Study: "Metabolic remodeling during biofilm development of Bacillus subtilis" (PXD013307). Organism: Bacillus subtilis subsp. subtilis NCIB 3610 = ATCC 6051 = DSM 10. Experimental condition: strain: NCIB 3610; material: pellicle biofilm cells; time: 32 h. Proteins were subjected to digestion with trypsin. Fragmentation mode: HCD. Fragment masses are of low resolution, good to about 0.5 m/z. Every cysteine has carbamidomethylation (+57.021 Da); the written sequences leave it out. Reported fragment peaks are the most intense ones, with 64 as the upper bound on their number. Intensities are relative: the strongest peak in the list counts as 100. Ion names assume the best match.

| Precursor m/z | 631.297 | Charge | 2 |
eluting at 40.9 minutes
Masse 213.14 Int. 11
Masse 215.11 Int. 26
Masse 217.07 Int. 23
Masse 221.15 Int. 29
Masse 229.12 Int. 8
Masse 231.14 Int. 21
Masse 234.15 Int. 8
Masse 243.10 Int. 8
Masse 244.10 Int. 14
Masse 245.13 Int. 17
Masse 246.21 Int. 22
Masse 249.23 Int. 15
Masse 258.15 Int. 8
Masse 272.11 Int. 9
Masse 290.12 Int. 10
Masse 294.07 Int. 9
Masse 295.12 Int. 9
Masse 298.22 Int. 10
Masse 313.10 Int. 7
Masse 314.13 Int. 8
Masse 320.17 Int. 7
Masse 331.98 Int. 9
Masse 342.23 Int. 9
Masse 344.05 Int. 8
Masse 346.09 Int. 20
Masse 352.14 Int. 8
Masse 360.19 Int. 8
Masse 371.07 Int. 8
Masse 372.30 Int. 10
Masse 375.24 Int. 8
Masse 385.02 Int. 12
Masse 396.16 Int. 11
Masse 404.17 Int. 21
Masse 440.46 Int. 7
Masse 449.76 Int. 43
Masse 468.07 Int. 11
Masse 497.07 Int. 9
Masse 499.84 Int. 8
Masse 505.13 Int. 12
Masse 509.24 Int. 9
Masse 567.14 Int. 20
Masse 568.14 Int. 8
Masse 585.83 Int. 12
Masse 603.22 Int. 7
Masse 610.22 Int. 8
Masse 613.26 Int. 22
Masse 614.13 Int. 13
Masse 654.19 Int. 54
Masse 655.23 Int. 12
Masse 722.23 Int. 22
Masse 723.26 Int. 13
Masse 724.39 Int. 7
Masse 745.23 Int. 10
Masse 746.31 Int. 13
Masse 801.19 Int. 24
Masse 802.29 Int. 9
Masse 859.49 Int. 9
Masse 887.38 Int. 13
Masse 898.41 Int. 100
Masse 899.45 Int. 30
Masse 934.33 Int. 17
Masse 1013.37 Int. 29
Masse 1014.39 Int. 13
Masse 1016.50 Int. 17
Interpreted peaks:
246.21	y2
404.17	y4
567.14	y5
654.19	y6
801.19	y7
898.41	y8
449.76	y8++
1013.37	y9
249.23	b2
1016.50	b9
229.12	y2-NH3
231.14	b2-H2O
346.09	b3-H2O
221.15	a2
568.14	y5 M+1
655.23	y6 M+1
802.29	y7 M+1
899.45	y8 M+1
1014.39	y9 M+1
Ranked matches:
1. FTDPFSYSAAR (99%)
Theoretical neutral mass: 1260.5775 Da | Backbone bonds with an ion: 7 of 10 | Source protein: Antilisterial bacteriocin subtilosin biosynthesis protein AlbE (albE, P71007) | Taxon: Bacillus subtilis | Residues whose order the peaks leave open: F1-T2, S8-A9, A10-R11